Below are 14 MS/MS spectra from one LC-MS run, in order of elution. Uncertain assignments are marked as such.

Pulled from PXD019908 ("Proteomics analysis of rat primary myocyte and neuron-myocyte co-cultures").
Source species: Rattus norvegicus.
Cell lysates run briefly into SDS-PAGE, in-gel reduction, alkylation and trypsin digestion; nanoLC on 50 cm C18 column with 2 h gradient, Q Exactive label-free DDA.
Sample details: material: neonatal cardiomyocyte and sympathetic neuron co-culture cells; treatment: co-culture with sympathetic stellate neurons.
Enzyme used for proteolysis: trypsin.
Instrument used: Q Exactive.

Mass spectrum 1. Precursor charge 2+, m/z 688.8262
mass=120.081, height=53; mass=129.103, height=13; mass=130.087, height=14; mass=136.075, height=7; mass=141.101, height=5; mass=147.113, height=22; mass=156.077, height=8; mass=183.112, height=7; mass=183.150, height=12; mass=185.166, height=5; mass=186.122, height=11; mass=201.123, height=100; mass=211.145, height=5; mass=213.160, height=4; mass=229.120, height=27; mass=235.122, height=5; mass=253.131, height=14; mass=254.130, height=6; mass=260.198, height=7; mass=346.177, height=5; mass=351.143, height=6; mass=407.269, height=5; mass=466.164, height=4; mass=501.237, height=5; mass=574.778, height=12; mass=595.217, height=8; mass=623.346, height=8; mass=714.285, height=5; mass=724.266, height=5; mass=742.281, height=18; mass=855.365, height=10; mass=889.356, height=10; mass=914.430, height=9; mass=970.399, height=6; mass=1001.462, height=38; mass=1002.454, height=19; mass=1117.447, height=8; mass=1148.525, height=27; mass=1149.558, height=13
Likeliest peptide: DLFSD[Dehydrated]GHSEFLK [85%]
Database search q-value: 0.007 | Protein's organism: Rattus norvegicus
Peak assignments: immonium F = 120.081; y1-H2O = 129.103; y1-NH3 = 130.087; y1 = 147.113; a2 = 201.123; b2 = 229.120; y2 = 260.198; y3 = 407.269; y9++ = 501.237; y10++ = 574.778; y5 = 623.346; y8 = 914.430; b9 = 970.399; y9 = 1001.462; b10 = 1117.447; y10 = 1148.525

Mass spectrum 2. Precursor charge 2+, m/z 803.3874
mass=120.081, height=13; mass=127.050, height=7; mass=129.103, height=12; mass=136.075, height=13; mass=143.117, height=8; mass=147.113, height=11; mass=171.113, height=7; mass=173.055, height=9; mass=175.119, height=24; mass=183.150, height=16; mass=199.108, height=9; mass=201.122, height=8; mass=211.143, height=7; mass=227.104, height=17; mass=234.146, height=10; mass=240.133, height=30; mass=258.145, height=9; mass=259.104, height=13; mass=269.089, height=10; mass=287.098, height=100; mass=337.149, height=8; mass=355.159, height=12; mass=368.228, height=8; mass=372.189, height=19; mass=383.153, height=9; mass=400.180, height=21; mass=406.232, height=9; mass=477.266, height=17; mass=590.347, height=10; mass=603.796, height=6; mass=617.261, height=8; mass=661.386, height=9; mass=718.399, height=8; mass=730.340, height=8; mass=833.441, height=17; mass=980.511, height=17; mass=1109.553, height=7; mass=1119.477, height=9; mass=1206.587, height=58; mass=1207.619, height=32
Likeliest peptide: N[Deamidated]GNLPEFGDAIATASK [95%]
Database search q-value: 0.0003
Peak assignments: immonium F = 120.081; y1-H2O = 129.103; y1 = 147.113; b2 = 173.055; internal LP-CO = 183.150; internal PE-CO = 199.108; internal LP = 211.143; internal PE = 227.104; y2 = 234.146; a3 = 259.104; b3-H2O = 269.089; b3 = 287.098; a4 = 372.189; b4-NH3 = 383.153; b4 = 400.180; y4 = 406.232; y5 = 477.266; y6 = 590.347; y12++ = 603.796; y7 = 661.386; y9 = 833.441; y10 = 980.511; y11 = 1109.553; y12 = 1206.587

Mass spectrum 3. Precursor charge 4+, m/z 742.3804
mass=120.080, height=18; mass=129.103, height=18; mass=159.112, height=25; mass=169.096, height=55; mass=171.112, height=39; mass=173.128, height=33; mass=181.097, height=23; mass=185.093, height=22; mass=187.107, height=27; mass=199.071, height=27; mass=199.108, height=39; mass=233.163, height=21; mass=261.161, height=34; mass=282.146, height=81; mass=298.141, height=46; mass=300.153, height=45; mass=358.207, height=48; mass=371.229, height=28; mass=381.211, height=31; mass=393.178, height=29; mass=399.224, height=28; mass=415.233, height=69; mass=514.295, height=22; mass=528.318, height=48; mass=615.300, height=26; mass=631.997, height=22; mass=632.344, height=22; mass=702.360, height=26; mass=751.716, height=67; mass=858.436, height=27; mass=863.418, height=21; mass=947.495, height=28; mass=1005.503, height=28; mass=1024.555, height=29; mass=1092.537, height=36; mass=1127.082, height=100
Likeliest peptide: VSEPTTVPFDVRPGGVVHSFSQDIGPGGK [90%]
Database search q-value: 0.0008 | Protein's organism: Rattus norvegicus
Peak assignments: immonium F = 120.080; y1-H2O = 129.103; a2 = 159.112; b2-H2O = 169.096; internal IG = 171.112; internal PT-H2O = 181.097; b2 = 187.107; internal PT = 199.108; y3 = 261.161; b3-H2O = 298.141; y4 = 358.207; internal PTTV = 399.224; y5 = 415.233; y6 = 528.318; b6 = 615.300; y19+++ = 631.997; y22+++ = 751.716; y9 = 858.436; y19++ = 947.495; y10 = 1005.503; y11 = 1092.537; y22++ = 1127.082

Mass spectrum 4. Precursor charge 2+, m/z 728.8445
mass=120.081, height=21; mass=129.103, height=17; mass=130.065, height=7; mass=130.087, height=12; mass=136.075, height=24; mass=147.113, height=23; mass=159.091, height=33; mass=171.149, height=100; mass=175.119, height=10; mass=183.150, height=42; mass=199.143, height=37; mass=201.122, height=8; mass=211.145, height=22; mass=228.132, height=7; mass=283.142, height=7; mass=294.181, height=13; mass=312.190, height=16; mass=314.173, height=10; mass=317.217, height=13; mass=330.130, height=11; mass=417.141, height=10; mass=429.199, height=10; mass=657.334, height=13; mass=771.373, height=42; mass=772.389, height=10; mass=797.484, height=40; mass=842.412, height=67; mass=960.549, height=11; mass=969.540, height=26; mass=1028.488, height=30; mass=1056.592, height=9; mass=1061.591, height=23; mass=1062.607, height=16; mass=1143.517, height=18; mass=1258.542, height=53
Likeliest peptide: VVDDWAND[Dehydrated]GWGLK [85%]
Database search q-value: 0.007 | Protein's organism: Rattus norvegicus
Peak assignments: y1-H2O = 129.103; y1-NH3 = 130.087; y1 = 147.113; immonium W = 159.091; a2 = 171.149; b2 = 199.143; b3 = 314.173; y3 = 317.217; internal VDD = 330.130; internal DDW = 417.141; b4 = 429.199; y6 = 657.334; y7 = 771.373; y8 = 842.412; y9 = 1028.488; y10 = 1143.517; y11 = 1258.542

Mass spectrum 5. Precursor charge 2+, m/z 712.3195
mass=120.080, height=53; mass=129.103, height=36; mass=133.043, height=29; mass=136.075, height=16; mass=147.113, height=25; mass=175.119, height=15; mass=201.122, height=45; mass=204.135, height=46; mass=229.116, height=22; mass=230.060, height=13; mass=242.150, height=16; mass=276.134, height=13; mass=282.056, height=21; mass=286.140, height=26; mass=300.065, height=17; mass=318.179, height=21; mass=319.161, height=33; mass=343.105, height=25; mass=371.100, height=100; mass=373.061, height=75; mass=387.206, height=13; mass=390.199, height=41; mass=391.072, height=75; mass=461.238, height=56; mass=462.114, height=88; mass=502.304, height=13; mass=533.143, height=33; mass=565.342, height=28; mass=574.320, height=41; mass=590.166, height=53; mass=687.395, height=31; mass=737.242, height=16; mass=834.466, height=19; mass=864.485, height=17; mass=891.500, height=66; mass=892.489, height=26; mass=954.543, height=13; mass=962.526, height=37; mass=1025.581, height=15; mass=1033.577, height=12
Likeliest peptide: C[Pyro-carbamidomethyl]SC[Carbamidomethyl]AAGFLLAADGK [75%]
Peak assignments: immonium F = 120.080; y1-H2O = 129.103; immonium C(cam) = 133.043; y1 = 147.113; y2 = 204.135; internal AGF = 276.134; internal GFL = 318.179; y3 = 319.161; b3-H2O = 373.061; y4 = 390.199; b3 = 391.072; y5 = 461.238; b4 = 462.114; b5 = 533.143; y6 = 574.320; b6 = 590.166; y7 = 687.395; b7 = 737.242; y8 = 834.466; y9 = 891.500; y10 = 962.526; y11 = 1033.577

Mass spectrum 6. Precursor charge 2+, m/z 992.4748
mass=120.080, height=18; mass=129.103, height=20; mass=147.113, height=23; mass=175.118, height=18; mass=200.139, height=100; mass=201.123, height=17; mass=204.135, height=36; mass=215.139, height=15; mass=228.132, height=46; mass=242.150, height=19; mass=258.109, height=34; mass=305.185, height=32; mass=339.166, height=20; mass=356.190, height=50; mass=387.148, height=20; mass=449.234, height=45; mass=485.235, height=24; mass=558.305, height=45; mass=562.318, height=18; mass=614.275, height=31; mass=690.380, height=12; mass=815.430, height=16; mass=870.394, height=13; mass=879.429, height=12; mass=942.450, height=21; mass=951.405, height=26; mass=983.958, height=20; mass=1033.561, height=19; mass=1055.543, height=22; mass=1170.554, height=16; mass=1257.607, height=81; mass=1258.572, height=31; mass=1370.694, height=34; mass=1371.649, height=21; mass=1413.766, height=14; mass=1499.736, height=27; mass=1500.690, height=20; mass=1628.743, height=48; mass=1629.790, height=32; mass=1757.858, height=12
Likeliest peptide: NLQEEISDLTEQLGSTGK with a sodium ion in place of a proton (+21.982 Da) (unlocalised) [90%]
Peak assignments: y1-H2O = 129.103; y1 = 147.113; a2 = 200.139; internal IS = 201.123; y2 = 204.135; internal LT = 215.139; b2 = 228.132; internal LQ = 242.150; internal QE = 258.109; y3 = 305.185; b3-NH3 = 339.166; b3 = 356.190; internal QEE = 387.148; y5 = 449.234; b4 = 485.235; y6 = 562.318; b5 = 614.275; y7 = 690.380; y16-NH3++ = 870.394; y9 = 942.450; p-NH3++ = 983.958; y10 = 1055.543; y11 = 1170.554; y12 = 1257.607; y13 = 1370.694; y14 = 1499.736; y15 = 1628.743

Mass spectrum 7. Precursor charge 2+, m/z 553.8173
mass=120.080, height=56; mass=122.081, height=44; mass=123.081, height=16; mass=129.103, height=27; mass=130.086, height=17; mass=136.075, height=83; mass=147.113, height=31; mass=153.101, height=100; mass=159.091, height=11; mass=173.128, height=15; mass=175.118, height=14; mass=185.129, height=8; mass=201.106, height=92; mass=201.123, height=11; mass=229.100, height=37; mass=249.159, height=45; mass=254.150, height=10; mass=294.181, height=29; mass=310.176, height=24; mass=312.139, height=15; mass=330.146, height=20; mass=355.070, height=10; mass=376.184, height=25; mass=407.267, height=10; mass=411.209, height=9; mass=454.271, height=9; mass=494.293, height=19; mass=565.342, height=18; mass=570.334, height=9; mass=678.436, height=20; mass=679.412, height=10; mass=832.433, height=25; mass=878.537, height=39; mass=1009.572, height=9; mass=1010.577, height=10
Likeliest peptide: PMTVLASLFK [99%]
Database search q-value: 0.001
Peak assignments: immonium F = 120.080; y1-H2O = 129.103; y1-NH3 = 130.086; y1 = 147.113; internal TV-CO = 173.128; internal LA = 185.129; a2 = 201.106; internal TV = 201.123; b2 = 229.100; y2 = 294.181; b3-H2O = 312.139; b3 = 330.146; y3 = 407.267; b4-H2O = 411.209; y4 = 494.293; y5 = 565.342; y8 = 878.537; y9 = 1009.572; y9 isotope = 1010.577

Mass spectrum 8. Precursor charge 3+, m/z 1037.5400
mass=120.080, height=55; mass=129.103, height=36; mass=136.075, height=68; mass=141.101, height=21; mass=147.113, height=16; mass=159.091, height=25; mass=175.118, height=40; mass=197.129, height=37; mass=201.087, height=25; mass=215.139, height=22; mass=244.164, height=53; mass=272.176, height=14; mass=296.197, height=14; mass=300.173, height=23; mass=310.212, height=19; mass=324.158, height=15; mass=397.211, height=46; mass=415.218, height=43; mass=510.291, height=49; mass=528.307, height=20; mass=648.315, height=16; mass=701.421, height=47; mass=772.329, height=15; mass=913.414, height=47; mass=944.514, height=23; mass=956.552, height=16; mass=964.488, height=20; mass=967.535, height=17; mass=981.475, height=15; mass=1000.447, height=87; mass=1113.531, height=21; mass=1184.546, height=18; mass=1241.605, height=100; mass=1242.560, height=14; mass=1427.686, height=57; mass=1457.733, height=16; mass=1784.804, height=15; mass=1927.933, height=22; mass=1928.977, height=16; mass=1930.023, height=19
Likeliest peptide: AEITLLVQGQEPPEFWDVLGGEPSEIKK as its M+1 isotope [85%]
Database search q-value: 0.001 | Protein's organism: Rattus norvegicus
Peak assignments: immonium F = 120.080; y1-H2O = 129.103; y1 = 147.113; immonium W = 159.091; b2 = 201.087; internal EPP = 324.158; b4-H2O = 397.211; b4 = 415.218; b5-H2O = 510.291; b5 = 528.307; y6 = 701.421; internal PPEFWD = 772.329; y9 = 944.514; y17++ = 964.488

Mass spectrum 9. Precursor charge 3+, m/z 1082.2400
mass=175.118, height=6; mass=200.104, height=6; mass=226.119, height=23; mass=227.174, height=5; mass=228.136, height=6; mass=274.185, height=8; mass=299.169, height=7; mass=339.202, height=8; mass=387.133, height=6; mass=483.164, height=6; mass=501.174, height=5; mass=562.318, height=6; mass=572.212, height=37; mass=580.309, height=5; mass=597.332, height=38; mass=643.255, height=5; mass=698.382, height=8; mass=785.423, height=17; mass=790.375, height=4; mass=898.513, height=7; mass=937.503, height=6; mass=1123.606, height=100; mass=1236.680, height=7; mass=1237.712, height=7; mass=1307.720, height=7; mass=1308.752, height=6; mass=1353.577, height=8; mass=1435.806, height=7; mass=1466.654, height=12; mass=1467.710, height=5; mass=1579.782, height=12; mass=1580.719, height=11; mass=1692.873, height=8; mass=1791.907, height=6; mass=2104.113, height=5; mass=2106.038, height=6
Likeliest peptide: C[Carbamidomethyl]AATNAAGTTQSHVLLLVQALPQISTPPEVR as its M+1 isotope [55%]; or C[Carbamidomethyl]AATN[Deamidated]AAGTTQSHVLLLVQALPQISTPPEVR [30%]
A deamidated peptide is hard to tell from a heavier isotope of the unmodified one.
Peak assignments for the leading candidate: y1 = 175.118; internal QA = 200.104; internal PQ = 226.119; internal LL = 227.174; internal VQ = 228.136; y2 = 274.185; y5++ = 299.169; internal LPQ = 339.202; b5-NH3 = 501.174; y10++ = 562.318; b6-NH3 = 572.212; y5-NH3 = 580.309; y5 = 597.332; b7-NH3 = 643.255; y6 = 698.382; y7 = 785.423; b16-NH3++ = 790.375; y8 = 898.513; y10 = 1123.606; y11 = 1236.680; y12 = 1307.720; b14-NH3 = 1353.577; y13 = 1435.806; b15-NH3 = 1466.654; b16-NH3 = 1579.782; b18-NH3 = 1791.907; b21-NH3 = 2104.113

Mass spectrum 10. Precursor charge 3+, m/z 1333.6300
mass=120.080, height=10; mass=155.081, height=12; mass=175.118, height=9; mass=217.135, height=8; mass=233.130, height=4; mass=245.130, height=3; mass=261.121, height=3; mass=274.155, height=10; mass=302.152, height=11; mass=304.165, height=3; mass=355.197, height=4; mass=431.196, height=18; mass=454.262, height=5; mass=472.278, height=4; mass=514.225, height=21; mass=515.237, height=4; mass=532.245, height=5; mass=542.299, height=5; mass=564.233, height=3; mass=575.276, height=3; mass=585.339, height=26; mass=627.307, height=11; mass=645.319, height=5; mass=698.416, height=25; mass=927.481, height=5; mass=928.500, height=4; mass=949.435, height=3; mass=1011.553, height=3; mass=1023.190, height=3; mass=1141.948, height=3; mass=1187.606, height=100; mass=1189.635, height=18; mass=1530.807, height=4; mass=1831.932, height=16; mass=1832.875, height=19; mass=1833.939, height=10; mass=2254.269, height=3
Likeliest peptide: TLSAVSSSTDPTSYDGFGPFM[Oxidation]PGFETIPYNDLPALER as its M+3 isotope [60%]; or TLSAVSSSTDP[Oxidation]TSYDGFGPFMPGFETIPYNDLPALER as its M+3 isotope [10%]; or TLSAVSSSTDPTSYDGFGP[Oxidation]FMPGFETIPYNDLPALER as its M+3 isotope [10%]
Too few site-determining ions to place the modification firmly.
Protein's organism: Rattus norvegicus
Peak assignments for the leading candidate: immonium F = 120.080; internal GP = 155.081; y1 = 175.118; internal PF-CO = 217.135; internal PF = 245.130; internal FGP = 302.152; y2 = 304.165; b4-H2O = 355.197; internal PGFE = 431.196; b5-H2O = 454.262; b5 = 472.278; internal PGFET = 532.245; internal PTSYD = 564.233; y5 = 585.339; y6 = 698.416; y8 = 927.481; b10 = 949.435; y10 = 1187.606; y13 = 1530.807; y16 = 1831.932

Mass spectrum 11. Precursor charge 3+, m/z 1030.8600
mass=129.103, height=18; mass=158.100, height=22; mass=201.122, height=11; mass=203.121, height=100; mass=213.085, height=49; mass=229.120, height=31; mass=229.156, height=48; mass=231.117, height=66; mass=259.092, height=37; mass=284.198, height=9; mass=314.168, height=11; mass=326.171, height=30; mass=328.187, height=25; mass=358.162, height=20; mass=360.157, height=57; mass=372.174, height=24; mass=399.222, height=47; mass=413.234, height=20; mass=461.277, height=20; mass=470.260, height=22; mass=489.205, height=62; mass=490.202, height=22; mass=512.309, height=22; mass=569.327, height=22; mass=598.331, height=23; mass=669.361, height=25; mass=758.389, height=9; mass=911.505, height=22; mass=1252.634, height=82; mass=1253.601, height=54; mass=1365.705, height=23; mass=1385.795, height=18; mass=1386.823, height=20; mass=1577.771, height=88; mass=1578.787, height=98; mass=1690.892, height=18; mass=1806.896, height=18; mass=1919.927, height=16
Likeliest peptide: MVEEIGVELAVLDLPDLPEDELAHSVQK as its M+2 isotope [90%]
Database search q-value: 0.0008 | Protein's organism: Rattus norvegicus
Peak assignments: y1-H2O = 129.103; internal VE-CO = 201.122; a2 = 203.121; internal VE = 229.120; b2 = 231.117; internal EE = 259.092; internal LAV = 284.198; internal DLP = 326.171; internal VLD = 328.187; internal VEE = 358.162; b3 = 360.157; y4 = 461.277; b4 = 489.205; y5 = 598.331; y6 = 669.361; b7 = 758.389; y8 = 911.505; y11 = 1252.634; y12 = 1365.705; y14 = 1577.771; y14 isotope = 1578.787; y15 = 1690.892

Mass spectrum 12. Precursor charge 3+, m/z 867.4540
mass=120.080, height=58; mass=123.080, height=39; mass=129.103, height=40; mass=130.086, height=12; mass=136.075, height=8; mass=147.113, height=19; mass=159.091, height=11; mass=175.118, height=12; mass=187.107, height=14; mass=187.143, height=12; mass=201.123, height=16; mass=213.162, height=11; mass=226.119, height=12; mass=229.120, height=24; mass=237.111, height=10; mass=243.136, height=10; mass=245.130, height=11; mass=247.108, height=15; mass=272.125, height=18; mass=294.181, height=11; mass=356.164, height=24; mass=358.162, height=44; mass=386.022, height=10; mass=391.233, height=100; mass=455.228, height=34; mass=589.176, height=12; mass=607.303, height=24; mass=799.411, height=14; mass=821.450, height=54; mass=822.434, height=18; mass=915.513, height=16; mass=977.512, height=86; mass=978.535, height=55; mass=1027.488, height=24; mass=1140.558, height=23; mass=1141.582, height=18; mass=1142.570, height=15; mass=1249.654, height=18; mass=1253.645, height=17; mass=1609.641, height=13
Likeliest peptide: C[Pyro-carbamidomethyl]IVVEEGKEILVGDVGVTITDPFK [40%]
Peak assignments: immonium F = 120.080; y1-H2O = 129.103; y1-NH3 = 130.086; y1 = 147.113; internal VT = 201.123; internal VE = 229.120; internal EI = 243.136; internal PF = 245.130; internal VGD = 272.125; y2 = 294.181; b3 = 356.164; internal VEE = 358.162; y3 = 391.233; b4 = 455.228; y5 = 607.303; y7 = 821.450; y9 = 977.512; b9 = 1027.488; b10 = 1140.558; b11 = 1253.645

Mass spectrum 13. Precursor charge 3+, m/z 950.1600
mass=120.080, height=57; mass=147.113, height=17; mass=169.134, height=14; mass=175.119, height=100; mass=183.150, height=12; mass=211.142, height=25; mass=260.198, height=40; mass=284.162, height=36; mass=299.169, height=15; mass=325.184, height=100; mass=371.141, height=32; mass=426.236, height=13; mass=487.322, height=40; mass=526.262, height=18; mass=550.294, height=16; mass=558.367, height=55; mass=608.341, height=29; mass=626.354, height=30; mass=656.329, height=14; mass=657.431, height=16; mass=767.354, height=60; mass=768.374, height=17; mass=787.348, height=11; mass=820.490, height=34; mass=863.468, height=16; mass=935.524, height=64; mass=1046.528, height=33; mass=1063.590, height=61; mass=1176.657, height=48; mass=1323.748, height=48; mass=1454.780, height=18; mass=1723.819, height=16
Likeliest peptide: ISTPLNPGSPVSNQMFIQDYVANLLK as its M+2 isotope [45%]; or ISTPLNPGSPVSN[Deamidated]QMFIQDYVANLLK as its M+1 isotope [35%]; or ISTPLNPGSPVSNQ[Deamidated]MFIQDYVANLLK as its M+1 isotope [10%]
A deamidated peptide is hard to tell from a heavier isotope of the unmodified one.
Peak assignments for the leading candidate: immonium F = 120.080; y1 = 147.113; y2 = 260.198; b3-H2O = 284.162; internal TPLN = 426.236; y4 = 487.322; internal PVSNQ = 526.262; y5 = 558.367; b6-H2O = 608.341; b6 = 626.354; y6 = 657.431; y7 = 820.490; y8 = 935.524; b11 = 1063.590; y10 = 1176.657; y11 = 1323.748; y12 = 1454.780

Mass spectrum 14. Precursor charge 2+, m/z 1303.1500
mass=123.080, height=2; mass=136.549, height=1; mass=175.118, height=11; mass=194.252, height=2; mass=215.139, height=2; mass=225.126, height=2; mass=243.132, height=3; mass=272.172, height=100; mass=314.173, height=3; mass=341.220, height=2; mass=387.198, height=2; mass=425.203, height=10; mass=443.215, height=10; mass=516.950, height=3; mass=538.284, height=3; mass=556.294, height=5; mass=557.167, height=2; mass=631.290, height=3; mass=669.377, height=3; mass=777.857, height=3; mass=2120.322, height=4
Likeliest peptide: ELEALIQNLDNVVEDYM[Oxidation]LVDPR as its M+1 isotope [85%]
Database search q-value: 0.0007 | Protein's organism: Rattus norvegicus
Peak assignments: y1 = 175.118; a2 = 215.139; b2-H2O = 225.126; b2 = 243.132; y2 = 272.172; y3 = 387.198; b4-H2O = 425.203; b4 = 443.215; b5-H2O = 538.284; b5 = 556.294; b6 = 669.377